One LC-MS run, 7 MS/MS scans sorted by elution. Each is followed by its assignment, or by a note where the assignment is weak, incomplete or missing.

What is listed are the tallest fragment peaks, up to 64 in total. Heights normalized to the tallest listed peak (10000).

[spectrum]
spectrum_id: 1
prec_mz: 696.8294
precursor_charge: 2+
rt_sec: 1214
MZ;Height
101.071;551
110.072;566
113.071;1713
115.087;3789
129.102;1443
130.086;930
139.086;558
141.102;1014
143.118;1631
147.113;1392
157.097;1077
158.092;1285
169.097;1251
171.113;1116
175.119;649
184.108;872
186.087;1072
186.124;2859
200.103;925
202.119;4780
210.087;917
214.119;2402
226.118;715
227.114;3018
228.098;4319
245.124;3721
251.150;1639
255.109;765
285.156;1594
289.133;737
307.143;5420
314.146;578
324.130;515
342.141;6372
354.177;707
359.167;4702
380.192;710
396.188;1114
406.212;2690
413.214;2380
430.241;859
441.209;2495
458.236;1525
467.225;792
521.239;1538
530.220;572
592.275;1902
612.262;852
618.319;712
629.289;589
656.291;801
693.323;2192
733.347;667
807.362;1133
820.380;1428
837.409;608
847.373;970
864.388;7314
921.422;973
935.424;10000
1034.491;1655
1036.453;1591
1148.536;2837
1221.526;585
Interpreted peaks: 129.102 -> y1-H2O, 130.086 -> y1-NH3, 143.118 -> a2, 147.113 -> y1, 171.113 -> b2, 285.156 -> b3, 289.133 -> y2-H2O, 307.143 -> y2, 612.262 -> b7-NH3, 629.289 -> b7, 1036.453 -> y9
Best hit: AVNASGEDIVEC[Carbamidomethyl]K isolated at M+1, 85%; anything else, 15%

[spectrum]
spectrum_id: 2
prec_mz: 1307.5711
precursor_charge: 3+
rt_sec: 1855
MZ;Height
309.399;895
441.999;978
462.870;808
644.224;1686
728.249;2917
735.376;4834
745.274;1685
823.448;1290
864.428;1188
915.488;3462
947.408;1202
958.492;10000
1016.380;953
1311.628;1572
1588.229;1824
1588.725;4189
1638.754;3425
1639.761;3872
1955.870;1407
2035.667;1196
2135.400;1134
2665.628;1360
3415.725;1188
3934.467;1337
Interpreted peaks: 644.224 -> b6, 728.249 -> b7-NH3, 735.376 -> y6, 745.274 -> b7, 864.428 -> y7, 1311.628 -> y12, 1588.229 -> y31(2+), 1588.725 -> y31(2+) 13C, 1638.754 -> y15, 1639.761 -> y15 13C, 1955.870 -> y18
Best hit: NDDNNATPAEGGTTTTTTTTSTEPTEASSTTEPEQHPK isolated at M+1, 60%; anything else, 40%

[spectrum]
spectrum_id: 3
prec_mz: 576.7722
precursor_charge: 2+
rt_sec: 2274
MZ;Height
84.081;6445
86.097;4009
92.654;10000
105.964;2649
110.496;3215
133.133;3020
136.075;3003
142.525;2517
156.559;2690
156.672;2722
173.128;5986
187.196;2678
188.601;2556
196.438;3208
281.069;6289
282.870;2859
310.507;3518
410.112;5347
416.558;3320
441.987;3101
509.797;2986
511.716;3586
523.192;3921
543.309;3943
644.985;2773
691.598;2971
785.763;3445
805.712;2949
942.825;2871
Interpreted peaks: 84.081 -> imm. K-NH3, 86.097 -> imm. L/I, 281.069 -> b2, 410.112 -> b3, 523.192 -> b4, 543.309 -> y5
Best hit: C[Pyro-carbamidomethyl]HELSPAEVK, 40%; anything else, 60%

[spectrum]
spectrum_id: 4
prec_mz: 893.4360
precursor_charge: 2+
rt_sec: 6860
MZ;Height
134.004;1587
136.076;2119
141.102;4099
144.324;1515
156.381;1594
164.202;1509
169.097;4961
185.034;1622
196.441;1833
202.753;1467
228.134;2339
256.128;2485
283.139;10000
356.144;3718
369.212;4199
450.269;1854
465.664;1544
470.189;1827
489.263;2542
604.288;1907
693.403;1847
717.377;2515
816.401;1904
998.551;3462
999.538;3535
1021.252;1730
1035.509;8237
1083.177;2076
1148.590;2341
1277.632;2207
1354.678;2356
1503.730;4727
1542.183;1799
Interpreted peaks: 141.102 -> a2, 169.097 -> b2, 228.134 -> internal-NL, 283.139 -> b3, 356.144 -> internal-PEE, 470.189 -> internal-NPEE, 489.263 -> y4, 604.288 -> y5, 717.377 -> y6, 1035.509 -> y9, 1148.590 -> y10, 1277.632 -> y11, 1503.730 -> y13
Best hit: PANPEEIGNFIDDNLK, 99%

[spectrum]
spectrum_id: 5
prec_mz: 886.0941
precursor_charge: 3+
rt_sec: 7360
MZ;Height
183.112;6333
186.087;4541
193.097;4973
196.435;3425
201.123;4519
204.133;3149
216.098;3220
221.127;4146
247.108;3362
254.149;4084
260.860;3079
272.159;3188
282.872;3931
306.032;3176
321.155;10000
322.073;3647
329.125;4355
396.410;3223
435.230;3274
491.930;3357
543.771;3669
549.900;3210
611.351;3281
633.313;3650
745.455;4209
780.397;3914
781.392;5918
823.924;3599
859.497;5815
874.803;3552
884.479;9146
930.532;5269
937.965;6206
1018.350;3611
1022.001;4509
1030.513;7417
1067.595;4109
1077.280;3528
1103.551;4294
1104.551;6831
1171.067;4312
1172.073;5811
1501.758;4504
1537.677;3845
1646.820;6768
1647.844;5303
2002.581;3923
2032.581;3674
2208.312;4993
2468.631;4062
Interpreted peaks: 186.087 -> b3, 254.149 -> internal-GLT-H2O, 272.159 -> internal-GLT, 745.455 -> y7, 780.397 -> y14(2+), 823.924 -> y15(2+), 859.497 -> y8, 930.532 -> y9, 937.965 -> y17(2+), 1022.001 -> y19-NH3(2+), 1030.513 -> y19(2+), 1067.595 -> y10, 1646.820 -> y15
Best hit: GAGYTFGQDISETFN[Deamidated]HANGLTLVSR, 85%; anything else, 15%

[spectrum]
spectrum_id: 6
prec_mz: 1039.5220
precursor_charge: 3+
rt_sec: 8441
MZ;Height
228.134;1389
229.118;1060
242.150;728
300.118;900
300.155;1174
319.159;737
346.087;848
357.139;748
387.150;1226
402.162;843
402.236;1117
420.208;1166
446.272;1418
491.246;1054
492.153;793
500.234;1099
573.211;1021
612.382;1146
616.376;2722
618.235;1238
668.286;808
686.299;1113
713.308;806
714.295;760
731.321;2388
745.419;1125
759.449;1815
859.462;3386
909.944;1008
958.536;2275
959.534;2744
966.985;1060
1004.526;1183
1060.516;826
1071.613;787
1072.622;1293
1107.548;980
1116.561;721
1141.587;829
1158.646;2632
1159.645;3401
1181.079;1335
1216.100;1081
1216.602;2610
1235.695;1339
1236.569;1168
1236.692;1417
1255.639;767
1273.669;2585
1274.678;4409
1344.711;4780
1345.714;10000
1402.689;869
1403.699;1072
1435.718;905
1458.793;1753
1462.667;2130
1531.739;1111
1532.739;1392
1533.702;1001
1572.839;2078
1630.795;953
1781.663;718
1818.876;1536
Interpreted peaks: 242.150 -> internal-GLA, 300.155 -> internal-IAD, 402.162 -> internal-TGEN, 446.272 -> y4, 616.376 -> y6, 745.419 -> y7, 859.462 -> y8, 958.536 -> y9, 959.534 -> y9 13C, 1071.613 -> y10, 1072.622 -> y10 13C, 1158.646 -> y11, 1159.645 -> y11 13C, 1273.669 -> y12, 1274.678 -> y12 13C, 1344.711 -> y13, 1345.714 -> y13 13C, 1403.699 -> y27-NH3(2+)
Best hit: EYGMVYLGKDTTGENIADSLVNEGLATVR isolated at M+1, 85%; anything else, 15%

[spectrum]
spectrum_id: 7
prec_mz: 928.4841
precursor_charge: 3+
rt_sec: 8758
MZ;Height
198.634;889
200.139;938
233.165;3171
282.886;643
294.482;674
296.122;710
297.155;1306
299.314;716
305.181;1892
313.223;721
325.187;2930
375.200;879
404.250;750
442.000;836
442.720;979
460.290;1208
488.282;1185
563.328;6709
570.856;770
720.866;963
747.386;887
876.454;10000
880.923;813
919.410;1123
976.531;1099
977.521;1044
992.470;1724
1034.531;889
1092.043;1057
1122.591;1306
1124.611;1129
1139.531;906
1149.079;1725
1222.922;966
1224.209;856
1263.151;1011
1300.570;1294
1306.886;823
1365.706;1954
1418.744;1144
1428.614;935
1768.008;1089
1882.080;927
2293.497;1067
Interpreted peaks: 233.165 -> a2, 297.155 -> internal-PAQ, 375.200 -> b4, 460.290 -> a5, 488.282 -> b5, 563.328 -> y5, 876.454 -> y8, 1034.531 -> y19(2+), 1092.043 -> y20(2+), 1122.591 -> y10, 1365.706 -> b13, 1418.744 -> y13
Best hit: FIGGIIDVVSNIDPAQFVPSEPPPPR with a sodium ion in place of a proton (+21.982 Da) (unlocalised), 40%; anything else, 60%

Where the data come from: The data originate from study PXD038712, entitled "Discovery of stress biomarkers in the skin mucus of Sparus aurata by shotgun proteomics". Derived from Sparus aurata. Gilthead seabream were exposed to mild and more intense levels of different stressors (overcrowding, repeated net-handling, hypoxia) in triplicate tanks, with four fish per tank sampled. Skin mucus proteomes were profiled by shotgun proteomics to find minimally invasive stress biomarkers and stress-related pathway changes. Experimental condition: material: skin mucus; treatment: hypoxia. Protease used: trypsin. Spectra were acquired on Q Exactive.